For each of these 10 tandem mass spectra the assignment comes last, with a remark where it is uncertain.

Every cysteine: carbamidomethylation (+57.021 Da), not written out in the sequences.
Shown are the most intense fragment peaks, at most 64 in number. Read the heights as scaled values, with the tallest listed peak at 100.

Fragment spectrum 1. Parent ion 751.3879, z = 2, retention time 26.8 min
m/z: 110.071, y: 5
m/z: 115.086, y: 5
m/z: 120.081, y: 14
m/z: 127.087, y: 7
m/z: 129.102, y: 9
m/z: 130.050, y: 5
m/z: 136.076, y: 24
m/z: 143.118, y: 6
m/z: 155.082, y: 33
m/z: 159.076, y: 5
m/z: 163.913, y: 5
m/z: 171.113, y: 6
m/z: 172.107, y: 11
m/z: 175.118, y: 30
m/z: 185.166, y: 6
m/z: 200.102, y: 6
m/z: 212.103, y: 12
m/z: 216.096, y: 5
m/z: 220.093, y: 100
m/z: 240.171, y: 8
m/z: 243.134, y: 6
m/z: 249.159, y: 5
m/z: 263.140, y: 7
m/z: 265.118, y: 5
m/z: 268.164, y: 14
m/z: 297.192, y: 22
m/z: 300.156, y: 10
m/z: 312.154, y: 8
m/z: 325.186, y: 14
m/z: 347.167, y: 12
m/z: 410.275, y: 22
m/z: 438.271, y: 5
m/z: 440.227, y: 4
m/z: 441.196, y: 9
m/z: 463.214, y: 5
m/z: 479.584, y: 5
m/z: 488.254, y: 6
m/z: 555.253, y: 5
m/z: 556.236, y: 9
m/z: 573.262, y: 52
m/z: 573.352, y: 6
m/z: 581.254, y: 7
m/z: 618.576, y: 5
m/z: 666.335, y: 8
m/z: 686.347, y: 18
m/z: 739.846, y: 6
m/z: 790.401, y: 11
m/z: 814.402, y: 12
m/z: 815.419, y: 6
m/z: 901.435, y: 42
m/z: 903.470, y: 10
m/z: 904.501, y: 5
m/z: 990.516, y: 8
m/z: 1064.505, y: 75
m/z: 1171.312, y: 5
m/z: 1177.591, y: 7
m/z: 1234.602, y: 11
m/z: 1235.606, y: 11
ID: LGPGIYSQIPEGDR
Match confidence: 99%
Assignments: {"y9": 1064.51, "y5": 573.26, "y8": 901.44, "int. GP": 155.08, "y1": 175.12, "imm. Y": 136.08, "a5": 410.28, "a4": 297.19, "y6": 686.35, "b4": 325.19, "b3": 268.16, "int. GPG": 212.10, "y7": 814.40, "y3": 347.17, "y11 13C": 1235.61, "y11": 1234.60, "y5-NH3": 556.24, "y12 2+": 666.34, "a3": 240.17, "int. GP-CO": 127.09, "y10": 1177.59, "b2": 171.11, "a2": 143.12, "b5": 438.27, "y5-H2O": 555.25, "int. SQ": 216.10}

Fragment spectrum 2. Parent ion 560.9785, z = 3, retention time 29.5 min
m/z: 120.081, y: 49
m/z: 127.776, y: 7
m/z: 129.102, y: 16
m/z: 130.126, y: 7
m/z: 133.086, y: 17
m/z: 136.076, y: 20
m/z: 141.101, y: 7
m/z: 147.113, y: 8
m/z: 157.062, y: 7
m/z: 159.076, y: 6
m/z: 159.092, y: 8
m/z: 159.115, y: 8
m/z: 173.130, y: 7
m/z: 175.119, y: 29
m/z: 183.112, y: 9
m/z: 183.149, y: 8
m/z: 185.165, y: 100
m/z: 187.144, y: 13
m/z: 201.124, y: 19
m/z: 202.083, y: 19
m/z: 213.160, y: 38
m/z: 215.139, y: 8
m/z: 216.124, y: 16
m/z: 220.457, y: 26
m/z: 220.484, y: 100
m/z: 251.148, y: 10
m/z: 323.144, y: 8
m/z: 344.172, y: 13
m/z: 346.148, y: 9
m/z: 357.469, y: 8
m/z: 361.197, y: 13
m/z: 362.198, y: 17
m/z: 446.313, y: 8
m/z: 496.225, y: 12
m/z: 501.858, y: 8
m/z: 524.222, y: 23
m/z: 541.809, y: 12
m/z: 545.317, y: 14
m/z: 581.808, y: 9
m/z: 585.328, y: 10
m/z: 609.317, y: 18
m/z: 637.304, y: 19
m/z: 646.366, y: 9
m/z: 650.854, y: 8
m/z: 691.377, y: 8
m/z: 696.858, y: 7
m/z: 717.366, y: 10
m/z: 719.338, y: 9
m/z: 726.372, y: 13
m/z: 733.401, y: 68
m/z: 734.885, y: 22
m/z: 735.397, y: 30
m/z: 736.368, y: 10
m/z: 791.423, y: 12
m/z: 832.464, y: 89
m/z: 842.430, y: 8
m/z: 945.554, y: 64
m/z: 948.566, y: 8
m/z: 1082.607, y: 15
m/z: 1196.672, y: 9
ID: VLSNANHLVSTALWR
Match confidence: 99%
Assignments: {"a2": 185.17, "y7": 832.46, "y6": 733.40, "y8": 945.55, "b2": 213.16, "y1": 175.12, "y13 2+": 734.89, "int. LS": 201.12, "int. SN": 202.08, "y9": 1082.61, "y4": 545.32, "y2-NH3": 344.17, "y13-NH3 2+": 726.37, "y2": 361.20, "y9 2+": 541.81, "y14 2+": 791.42, "b7": 736.37, "int. HL": 251.15, "b7-NH3": 719.34, "int. LS-H2O": 183.11, "y10": 1196.67, "y5": 646.37, "int. ANH": 323.14, "y12 2+": 691.38, "imm. W": 159.09, "int. LS-CO": 173.13}

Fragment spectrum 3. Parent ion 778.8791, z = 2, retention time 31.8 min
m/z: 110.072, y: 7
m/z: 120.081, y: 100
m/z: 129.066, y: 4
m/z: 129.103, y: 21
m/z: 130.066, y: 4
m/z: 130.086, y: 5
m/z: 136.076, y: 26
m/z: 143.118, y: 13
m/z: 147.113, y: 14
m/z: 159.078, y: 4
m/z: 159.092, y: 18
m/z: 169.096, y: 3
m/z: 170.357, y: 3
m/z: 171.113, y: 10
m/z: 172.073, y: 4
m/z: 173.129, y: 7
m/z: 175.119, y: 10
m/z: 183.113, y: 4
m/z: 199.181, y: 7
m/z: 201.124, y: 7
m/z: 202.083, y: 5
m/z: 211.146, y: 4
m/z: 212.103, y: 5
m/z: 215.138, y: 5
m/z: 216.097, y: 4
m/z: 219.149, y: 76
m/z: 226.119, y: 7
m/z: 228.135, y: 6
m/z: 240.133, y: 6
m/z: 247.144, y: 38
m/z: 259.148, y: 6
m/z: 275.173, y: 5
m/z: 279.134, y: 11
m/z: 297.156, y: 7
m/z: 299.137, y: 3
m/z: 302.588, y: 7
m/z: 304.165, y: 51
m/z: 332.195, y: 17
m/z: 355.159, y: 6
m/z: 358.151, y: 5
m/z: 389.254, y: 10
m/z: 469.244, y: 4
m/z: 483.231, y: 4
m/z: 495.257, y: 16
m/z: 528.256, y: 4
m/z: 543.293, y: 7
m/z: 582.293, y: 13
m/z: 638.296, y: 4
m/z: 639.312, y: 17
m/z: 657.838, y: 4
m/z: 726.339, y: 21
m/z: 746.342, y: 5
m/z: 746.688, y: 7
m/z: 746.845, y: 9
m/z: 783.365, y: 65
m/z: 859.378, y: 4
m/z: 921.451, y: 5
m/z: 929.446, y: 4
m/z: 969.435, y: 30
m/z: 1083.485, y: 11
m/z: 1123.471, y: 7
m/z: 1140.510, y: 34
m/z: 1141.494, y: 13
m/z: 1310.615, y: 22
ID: FVGLGNWGSGSYGQK
Match confidence: 99%
Assignments: {"imm. F": 120.08, "a2": 219.15, "y8": 783.37, "b3": 304.17, "b2": 247.14, "y11": 1140.51, "y9": 969.44, "imm. Y": 136.08, "y13": 1310.62, "y1-H2O": 129.10, "y7": 726.34, "imm. W": 159.09, "y6": 639.31, "y3": 332.20, "y4": 495.26, "y1": 147.11, "int. GL-CO": 143.12, "y5": 582.29, "y10": 1083.49, "int. GL": 171.11, "y11-NH3": 1123.47, "y7-NH3 2+": 355.16, "int. GLG": 228.14, "y1-NH3": 130.09, "int. GNW": 358.15, "y2": 275.17, "int. GSG": 202.08, "int. GN": 172.07}

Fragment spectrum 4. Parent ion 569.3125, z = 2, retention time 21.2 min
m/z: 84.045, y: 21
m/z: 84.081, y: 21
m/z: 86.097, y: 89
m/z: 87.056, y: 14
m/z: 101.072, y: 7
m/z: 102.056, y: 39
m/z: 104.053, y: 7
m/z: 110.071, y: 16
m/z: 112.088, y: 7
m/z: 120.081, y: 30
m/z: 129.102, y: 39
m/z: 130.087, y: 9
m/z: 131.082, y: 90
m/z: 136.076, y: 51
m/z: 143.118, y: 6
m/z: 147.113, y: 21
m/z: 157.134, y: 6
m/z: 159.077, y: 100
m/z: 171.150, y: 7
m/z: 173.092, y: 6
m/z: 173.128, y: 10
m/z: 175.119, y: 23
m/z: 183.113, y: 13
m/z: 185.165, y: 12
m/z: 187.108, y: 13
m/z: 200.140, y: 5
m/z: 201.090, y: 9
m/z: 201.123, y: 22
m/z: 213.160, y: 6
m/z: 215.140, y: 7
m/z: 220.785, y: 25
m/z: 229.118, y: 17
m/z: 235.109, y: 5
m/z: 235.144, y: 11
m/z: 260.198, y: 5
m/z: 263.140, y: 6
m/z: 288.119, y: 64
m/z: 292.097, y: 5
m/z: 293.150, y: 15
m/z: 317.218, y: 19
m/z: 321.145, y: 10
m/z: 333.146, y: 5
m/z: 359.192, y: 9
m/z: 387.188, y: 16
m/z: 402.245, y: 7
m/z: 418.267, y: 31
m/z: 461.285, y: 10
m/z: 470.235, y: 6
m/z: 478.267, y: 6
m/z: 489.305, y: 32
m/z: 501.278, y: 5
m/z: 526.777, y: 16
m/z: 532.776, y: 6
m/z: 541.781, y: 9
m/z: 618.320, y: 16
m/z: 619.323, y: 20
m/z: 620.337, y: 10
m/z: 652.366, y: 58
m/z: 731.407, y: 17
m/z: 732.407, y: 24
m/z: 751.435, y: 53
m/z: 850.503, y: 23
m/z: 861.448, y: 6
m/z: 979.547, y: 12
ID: SAEVVYATGLK
Match confidence: 99%
Assignments: {"b2": 159.08, "a2": 131.08, "imm. L/I": 86.10, "b3": 288.12, "y6": 652.37, "y7": 751.44, "imm. Y": 136.08, "imm. E": 102.06, "y1-H2O": 129.10, "y5": 489.31, "y4": 418.27, "y8": 850.50, "int. EV-CO": 201.12, "imm. E-H2O": 84.05, "y1": 147.11, "imm. K-NH3": 84.08, "y3": 317.22, "int. EV": 229.12, "b4": 387.19, "y9": 979.55, "int. VY-CO": 235.14, "a4": 359.19, "y1-NH3": 130.09, "int. VY": 263.14, "int. AT": 173.09, "int. YA": 235.11, "y2": 260.20}

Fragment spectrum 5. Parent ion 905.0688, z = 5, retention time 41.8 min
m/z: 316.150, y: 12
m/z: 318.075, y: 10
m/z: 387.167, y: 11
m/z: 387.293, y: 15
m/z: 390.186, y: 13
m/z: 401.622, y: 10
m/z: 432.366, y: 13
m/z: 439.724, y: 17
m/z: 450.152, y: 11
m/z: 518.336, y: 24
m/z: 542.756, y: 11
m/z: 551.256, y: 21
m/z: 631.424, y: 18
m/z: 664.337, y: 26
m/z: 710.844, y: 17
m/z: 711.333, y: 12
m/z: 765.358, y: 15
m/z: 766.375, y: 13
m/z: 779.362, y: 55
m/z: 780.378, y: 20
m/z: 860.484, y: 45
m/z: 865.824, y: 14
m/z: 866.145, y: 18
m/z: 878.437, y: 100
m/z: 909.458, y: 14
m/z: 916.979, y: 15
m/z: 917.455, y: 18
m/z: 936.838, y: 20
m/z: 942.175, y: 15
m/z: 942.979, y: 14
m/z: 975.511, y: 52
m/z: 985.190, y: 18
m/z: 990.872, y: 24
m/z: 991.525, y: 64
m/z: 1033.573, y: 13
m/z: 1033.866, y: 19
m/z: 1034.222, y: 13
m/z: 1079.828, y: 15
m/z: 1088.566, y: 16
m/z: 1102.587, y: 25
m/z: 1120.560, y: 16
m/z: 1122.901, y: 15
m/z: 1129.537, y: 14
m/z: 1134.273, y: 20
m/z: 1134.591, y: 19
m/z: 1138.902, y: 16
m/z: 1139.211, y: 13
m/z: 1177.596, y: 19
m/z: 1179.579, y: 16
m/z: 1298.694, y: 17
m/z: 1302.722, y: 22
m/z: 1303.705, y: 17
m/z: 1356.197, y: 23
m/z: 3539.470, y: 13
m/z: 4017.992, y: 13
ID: no peptide assigned

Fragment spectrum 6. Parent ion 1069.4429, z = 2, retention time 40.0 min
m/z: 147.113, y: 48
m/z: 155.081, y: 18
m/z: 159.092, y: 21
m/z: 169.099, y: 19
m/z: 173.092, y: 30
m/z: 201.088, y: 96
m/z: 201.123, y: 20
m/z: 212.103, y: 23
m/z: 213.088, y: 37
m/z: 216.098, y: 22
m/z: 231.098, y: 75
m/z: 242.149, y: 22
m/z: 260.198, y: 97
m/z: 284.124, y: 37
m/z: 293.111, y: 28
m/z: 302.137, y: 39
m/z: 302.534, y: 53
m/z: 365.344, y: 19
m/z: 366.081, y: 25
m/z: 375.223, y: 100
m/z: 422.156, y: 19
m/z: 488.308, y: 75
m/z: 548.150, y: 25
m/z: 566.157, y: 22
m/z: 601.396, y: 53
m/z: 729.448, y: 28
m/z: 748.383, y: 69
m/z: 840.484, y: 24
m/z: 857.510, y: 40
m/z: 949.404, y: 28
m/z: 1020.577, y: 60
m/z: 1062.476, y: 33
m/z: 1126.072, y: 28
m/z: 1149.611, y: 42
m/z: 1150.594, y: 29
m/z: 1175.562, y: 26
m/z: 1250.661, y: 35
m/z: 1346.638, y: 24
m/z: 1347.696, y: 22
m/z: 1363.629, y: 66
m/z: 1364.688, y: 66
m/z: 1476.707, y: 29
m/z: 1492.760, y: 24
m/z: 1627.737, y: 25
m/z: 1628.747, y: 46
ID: no peptide assigned

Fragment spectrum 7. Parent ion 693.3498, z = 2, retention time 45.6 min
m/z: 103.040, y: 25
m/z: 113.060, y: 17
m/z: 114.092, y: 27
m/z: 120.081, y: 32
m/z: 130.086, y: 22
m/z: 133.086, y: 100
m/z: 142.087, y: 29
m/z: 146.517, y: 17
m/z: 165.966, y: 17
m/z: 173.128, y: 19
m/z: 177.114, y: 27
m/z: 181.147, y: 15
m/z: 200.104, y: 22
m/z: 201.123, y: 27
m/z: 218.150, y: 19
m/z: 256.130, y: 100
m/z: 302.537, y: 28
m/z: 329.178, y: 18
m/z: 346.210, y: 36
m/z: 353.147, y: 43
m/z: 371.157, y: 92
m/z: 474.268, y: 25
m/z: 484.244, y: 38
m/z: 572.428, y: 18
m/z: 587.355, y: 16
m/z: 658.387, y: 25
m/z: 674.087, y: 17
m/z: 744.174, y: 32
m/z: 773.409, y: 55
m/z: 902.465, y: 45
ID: unknown

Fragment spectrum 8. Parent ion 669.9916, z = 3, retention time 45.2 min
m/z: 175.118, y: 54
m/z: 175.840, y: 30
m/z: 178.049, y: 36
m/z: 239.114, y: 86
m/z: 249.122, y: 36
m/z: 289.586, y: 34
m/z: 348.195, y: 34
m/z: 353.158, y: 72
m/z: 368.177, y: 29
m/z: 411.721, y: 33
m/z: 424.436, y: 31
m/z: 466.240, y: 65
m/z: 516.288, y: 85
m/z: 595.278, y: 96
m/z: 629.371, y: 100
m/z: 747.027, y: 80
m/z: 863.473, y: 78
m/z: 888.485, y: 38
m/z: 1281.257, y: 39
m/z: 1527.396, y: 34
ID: no reliable match

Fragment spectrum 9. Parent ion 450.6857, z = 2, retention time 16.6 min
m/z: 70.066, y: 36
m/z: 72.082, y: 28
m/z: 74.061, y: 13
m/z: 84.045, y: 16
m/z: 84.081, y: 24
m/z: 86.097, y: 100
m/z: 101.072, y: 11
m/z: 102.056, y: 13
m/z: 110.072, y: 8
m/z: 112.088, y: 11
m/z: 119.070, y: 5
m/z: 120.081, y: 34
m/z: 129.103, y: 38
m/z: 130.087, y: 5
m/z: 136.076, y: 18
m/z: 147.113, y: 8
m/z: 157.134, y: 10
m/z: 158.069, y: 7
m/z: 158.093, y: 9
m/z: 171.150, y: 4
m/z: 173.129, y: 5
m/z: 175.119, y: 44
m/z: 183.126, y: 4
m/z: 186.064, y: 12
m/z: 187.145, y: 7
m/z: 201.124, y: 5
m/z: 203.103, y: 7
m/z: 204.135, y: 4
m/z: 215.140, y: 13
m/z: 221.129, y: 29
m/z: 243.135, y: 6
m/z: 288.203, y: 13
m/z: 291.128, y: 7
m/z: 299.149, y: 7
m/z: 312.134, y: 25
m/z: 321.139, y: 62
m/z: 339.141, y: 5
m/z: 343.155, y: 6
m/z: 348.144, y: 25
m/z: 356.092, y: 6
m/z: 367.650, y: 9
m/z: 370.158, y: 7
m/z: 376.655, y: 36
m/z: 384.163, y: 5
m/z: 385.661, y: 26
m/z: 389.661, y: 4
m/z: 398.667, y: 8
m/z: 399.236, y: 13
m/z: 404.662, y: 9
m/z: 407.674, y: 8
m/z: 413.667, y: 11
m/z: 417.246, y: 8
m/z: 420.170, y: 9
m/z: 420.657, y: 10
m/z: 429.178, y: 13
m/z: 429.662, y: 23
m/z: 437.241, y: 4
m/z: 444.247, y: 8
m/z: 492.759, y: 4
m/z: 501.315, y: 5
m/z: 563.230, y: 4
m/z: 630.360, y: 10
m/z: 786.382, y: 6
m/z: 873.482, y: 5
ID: unknown

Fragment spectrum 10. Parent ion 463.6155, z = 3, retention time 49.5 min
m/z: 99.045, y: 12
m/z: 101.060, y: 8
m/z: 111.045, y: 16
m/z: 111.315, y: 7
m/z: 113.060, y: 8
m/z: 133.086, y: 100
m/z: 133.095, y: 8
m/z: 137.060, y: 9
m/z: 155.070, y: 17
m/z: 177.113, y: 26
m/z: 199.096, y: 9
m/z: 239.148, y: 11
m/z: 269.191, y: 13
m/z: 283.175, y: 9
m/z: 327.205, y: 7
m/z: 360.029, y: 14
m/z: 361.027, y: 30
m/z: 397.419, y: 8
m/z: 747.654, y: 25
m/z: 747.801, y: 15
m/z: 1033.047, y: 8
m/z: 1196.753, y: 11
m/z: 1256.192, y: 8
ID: unknown

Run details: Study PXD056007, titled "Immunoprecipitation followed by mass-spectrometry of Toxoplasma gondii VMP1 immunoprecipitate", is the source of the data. The sample comes from Toxoplasma gondii RH. Experimental condition: strain: RH TIR1; material: tachyzoites grown in human foreskin fibroblasts; genotype: parental (RHTIR1); treatment: no auxin (IAA); time: 48 h post-infection; extract: anti-HA immunoprecipitate. The protease used was trypsin. Spectra from Q Exactive HF, fragmentation method HCD.